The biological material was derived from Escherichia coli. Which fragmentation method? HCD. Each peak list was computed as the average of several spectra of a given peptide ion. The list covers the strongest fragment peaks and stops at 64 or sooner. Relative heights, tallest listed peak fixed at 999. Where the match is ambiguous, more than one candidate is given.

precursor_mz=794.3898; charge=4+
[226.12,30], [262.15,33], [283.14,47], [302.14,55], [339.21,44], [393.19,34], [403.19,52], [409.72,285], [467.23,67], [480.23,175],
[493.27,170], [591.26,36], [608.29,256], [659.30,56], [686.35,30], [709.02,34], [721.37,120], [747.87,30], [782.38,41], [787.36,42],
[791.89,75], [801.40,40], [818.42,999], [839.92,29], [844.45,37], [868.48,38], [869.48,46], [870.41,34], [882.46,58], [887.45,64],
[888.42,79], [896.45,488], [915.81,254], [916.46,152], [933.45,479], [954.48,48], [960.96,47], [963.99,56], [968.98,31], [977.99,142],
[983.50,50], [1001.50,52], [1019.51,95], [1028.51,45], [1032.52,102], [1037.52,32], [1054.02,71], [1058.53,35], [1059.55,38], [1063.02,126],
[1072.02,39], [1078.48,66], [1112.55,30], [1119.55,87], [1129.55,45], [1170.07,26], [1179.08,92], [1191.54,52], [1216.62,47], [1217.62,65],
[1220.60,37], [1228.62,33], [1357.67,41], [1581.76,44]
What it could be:
1) DSGDGKVQTLGAVEHSPLYTSVDPLQSMSR - 99%
PTMs: none; Formula: C134H216N38O49S; Share of listed intensity explained: 73%; Cleavages seen: 20 of 29; Order not fixed by the main ion series: D1-V7, T9-L10, G11-A12, S29-R30
Marked peaks:
262.15	y2
302.14	int(SVD)
339.21	int(PLQ)
393.19	y3
403.19	int(TSVD)
409.72	y7^2
467.23	y8^2
480.23	y4
591.26	y5-17
608.29	y5
659.30	b7
721.37	y6
747.87	b15^2
782.38	b16-18^2
787.36	b8
801.40	y7-17
818.42	y7
839.92	b17^2
870.41	b9-18
887.45	b18-18^2
896.45	b18^2
933.45	y8
968.98	b19-18^2
977.99	b19^2
1001.50	b10
1019.51	b20-18^2
1028.51	b20^2
1032.52	y9
1063.02	b21-18^2
1072.02	b21^2
1119.55	y10
1129.55	b12
1170.07	b23-18^2
1179.08	b23^2
1220.60	y11
1228.62	b13
1357.67	b14
1581.76	b16